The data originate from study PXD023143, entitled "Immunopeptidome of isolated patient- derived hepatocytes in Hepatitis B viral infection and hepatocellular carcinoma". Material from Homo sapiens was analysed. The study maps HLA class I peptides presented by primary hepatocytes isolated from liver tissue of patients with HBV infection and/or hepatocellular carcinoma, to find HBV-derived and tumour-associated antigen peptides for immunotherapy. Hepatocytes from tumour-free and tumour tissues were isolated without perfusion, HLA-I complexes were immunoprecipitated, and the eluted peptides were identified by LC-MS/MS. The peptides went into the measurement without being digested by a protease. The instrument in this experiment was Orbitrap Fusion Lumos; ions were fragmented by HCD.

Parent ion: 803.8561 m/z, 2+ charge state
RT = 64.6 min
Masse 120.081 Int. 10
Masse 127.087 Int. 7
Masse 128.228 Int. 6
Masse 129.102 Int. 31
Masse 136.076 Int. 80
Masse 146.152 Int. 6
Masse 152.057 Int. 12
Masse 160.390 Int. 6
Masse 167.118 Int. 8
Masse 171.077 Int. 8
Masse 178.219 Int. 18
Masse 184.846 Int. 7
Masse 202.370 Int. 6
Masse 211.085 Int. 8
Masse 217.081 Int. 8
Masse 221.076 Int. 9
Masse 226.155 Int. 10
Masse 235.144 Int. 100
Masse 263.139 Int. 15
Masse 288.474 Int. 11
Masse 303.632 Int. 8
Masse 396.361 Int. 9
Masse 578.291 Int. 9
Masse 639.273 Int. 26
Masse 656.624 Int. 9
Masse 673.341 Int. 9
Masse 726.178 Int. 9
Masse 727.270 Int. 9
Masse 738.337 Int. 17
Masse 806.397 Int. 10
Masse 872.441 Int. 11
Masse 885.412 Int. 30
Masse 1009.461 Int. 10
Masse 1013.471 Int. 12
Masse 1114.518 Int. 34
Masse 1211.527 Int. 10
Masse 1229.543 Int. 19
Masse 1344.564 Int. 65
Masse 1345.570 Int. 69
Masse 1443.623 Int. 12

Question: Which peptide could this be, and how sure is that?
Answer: YVDDTQFVRFDSD 0.99

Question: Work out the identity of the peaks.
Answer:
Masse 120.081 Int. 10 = imm(F)
Masse 127.087 Int. 7 = ?
Masse 128.228 Int. 6 = ?
Masse 129.102 Int. 31 = ?
Masse 136.076 Int. 80 = imm(Y)
Masse 146.152 Int. 6 = ?
Masse 152.057 Int. 12 = ?
Masse 160.390 Int. 6 = ?
Masse 167.118 Int. 8 = ?
Masse 171.077 Int. 8 = ?
Masse 178.219 Int. 18 = ?
Masse 184.846 Int. 7 = ?
Masse 202.370 Int. 6 = ?
Masse 211.085 Int. 8 = ?
Masse 217.081 Int. 8 = internal-DT
Masse 221.076 Int. 9 = y(2)
Masse 226.155 Int. 10 = ?
Masse 235.144 Int. 100 = a(2)
Masse 263.139 Int. 15 = b(2)
Masse 288.474 Int. 11 = ?
Masse 303.632 Int. 8 = ?
Masse 396.361 Int. 9 = ?
Masse 578.291 Int. 9 = ?
Masse 639.273 Int. 26 = y(5)
Masse 656.624 Int. 9 = ?
Masse 673.341 Int. 9 = ?
Masse 726.178 Int. 9 = ?
Masse 727.270 Int. 9 = ?
Masse 738.337 Int. 17 = y(6)
Masse 806.397 Int. 10 = ?
Masse 872.441 Int. 11 = ?
Masse 885.412 Int. 30 = y(7)
Masse 1009.461 Int. 10 = ?
Masse 1013.471 Int. 12 = y(8)
Masse 1114.518 Int. 34 = y(9)
Masse 1211.527 Int. 10 = y(10)-H2O
Masse 1229.543 Int. 19 = y(10)
Masse 1344.564 Int. 65 = y(11)
Masse 1345.570 Int. 69 = y(11) M+1
Masse 1443.623 Int. 12 = y(12)